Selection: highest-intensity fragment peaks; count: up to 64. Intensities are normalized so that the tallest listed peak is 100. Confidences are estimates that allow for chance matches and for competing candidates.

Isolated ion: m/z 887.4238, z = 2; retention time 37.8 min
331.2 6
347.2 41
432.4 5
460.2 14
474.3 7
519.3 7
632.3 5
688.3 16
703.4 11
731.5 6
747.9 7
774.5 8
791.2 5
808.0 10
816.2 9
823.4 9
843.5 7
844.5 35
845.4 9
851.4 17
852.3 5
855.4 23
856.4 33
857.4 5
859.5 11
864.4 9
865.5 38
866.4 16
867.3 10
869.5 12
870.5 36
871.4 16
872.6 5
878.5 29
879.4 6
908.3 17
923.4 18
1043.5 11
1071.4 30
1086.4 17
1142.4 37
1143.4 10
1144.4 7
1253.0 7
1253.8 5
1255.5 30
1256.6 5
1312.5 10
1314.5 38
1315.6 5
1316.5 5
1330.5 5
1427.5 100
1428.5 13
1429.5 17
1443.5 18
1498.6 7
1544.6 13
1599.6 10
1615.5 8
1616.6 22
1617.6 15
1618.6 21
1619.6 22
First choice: (tmt)-TEC(nem)YGYALGDATR
ID confidence: very strong, 99%
Alternative assignments: n/a
PTMs: a TMT 6/10/11-plex tag on the N-terminus and N-ethylmaleimide on C3; Bond coverage: 12 of 12; Observed mass: 1772.833 Da; Order not shown by the fragments: none
Fragment matches: 331.2 [b1], 347.2 [y3], 432.4 [a2], 460.2 [b2], 519.3 [y5], 632.3 [y6], 688.3 [b3], 703.4 [y7], 823.4 [a4], 851.4 [b4], 852.3 [b4 M+1], 866.4 [y8], 867.3 [y8 M+1], 878.5 [p-18^2], 908.3 [b5], 923.4 [y9], 1071.4 [b6], 1086.4 [y10], 1142.4 [b7], 1143.4 [b7 M+1], 1255.5 [b8], 1256.6 [b8 M+1], 1312.5 [b9], 1314.5 [y11], 1315.6 [y11 M+1], 1427.5 [b10], 1428.5 [b10 M+1], 1443.5 [y12], 1498.6 [b11], 1599.6 [b12]

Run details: Species: Mus musculus. Protease for the digest: trypsin. Instrument used: LTQ Orbitrap Velos. Fragmentation used: CID. Fragment masses are of low resolution, good to about 0.5 m/z.